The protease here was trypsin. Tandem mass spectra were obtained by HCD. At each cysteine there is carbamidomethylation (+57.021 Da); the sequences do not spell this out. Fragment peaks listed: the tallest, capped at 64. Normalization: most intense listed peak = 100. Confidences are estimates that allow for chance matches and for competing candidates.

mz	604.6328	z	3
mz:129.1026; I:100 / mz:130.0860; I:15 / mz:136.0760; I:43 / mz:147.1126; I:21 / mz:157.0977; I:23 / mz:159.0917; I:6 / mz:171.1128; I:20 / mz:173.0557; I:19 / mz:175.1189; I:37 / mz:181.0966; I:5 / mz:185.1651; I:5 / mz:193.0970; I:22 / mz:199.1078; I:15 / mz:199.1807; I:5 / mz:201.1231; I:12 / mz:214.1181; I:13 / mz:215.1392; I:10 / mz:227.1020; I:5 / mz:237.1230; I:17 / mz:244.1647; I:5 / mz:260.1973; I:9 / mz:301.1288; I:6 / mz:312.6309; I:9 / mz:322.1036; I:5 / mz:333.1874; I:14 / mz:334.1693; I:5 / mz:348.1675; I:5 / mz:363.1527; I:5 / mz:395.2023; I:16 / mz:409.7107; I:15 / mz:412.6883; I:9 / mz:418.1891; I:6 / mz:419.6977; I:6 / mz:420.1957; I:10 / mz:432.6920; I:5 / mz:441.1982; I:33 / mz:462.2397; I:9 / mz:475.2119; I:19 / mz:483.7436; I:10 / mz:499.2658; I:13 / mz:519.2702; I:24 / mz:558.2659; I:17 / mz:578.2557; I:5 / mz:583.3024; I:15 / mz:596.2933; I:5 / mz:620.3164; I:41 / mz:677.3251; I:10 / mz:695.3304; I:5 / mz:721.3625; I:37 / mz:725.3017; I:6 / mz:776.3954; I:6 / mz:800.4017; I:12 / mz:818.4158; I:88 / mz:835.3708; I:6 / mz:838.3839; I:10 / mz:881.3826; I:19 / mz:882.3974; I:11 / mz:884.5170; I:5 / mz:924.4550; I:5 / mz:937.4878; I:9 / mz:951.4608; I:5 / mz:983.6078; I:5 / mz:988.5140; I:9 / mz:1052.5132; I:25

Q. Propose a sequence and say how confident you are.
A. (carb)-LTHYHEGLPTTWGTR
Match probability: 99%
Close rivals: -

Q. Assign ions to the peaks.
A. {"a1": 129.1026, "imm(Y)": 136.0760, "b1": 157.0977, "imm(W)": 159.0917, "GL internal": 171.1128, "y1": 175.1189, "PT-H2O internal": 181.0966, "PT internal": 199.1078, "HY internal": 301.1288, "y3": 333.1874, "b5 2+": 348.1675, "b3": 395.2023, "y7 2+": 409.7107, "b6 2+": 412.6883, "b7 2+": 441.1982, "y4": 519.2702, "b4": 558.2659, "y5": 620.3164, "b5": 695.3304, "y6": 721.3625, "y7-H2O": 800.4017, "y7": 818.4158, "b7": 881.3826, "y9": 988.5140}

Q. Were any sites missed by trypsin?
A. Zero.

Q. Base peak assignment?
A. Assignment for m/z 129.1026: a1, i.e. the first residue (L), charge 1+, minus CO.

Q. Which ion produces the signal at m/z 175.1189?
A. Assignment for m/z 175.1189: y1, i.e. the last residue (R), charge 1+.

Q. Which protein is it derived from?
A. Multifunctional procollagen lysine hydroxylase and glycosyltransferase LH3 (PLOD3, O60568), residues 715 to 729.